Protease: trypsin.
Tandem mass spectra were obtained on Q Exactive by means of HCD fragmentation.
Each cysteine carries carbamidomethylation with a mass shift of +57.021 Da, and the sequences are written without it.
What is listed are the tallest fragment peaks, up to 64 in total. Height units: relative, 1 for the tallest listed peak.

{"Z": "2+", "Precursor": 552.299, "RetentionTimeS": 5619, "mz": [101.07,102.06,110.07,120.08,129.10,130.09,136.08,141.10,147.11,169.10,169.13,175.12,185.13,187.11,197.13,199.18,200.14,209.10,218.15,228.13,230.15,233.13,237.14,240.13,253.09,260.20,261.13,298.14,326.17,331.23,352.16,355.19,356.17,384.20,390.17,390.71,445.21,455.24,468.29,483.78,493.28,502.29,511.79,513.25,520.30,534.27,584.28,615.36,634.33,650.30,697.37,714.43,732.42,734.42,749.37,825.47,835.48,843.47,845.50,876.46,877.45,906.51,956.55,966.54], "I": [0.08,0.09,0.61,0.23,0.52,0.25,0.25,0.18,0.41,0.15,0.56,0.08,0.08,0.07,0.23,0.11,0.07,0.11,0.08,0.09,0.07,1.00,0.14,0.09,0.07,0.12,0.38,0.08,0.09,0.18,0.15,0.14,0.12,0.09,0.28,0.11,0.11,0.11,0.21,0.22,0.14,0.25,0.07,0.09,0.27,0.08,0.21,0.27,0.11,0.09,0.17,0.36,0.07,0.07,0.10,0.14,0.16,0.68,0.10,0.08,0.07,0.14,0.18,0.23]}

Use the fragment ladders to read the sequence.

Precursor record: m/z 552.299 | charge 2+ | neutral mass 1102.583 Da.

y ladder, read from the C-terminal end, beginning with water plus a proton (19.018):
y1 147.11: +128.09 = K
y2 260.20: +113.09 = L/I
y3 331.23: +71.03 = A
y4 468.29: +137.06 = H
y5 615.36: +147.07 = F
y6 714.43: +99.07 = V
y7 843.47: +129.04 = E
y8 956.55: +113.08 = L/I
Step from the final y ion to the whole peptide (MH+): 147.04 = M(+15.99)

Take a proton (1.007) as the start and read the b series from the N-terminus:
b2 261.13: +260.12 = maybe L/I + M(+15.99), or P + Y; order not shown
b3 390.17: +129.04 = E

Result: M(+15.99)LEVFHAIK, 1102.585 Da (calculated). Caveat: nothing in these steps tells L from I.

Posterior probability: 99%
Assignments: 147.11: y1+ | 260.20: y2+ | 331.23: y3+ | 468.29: y4+ | 615.36: y5+ | 714.43: y6+ | 843.47: y7+ | 956.55: y8+ | 261.13: b2+ | 390.17: b3+ | 129.10: y1-H2O+ | 130.09: y1-NH3+ | 825.47: y7-H2O+ | 197.13: b2-CH4SO+ | 326.17: b3-CH4SO+ | 233.13: a2+ | 520.30: precursor-CH4SO++ | 185.13: int AI | 209.10: int HA | 356.17: int FHA | 384.20: int VFH | 455.24: int VFHA | 513.25: int EVFH | 102.06: imm E | 110.07: imm H | 120.08: imm F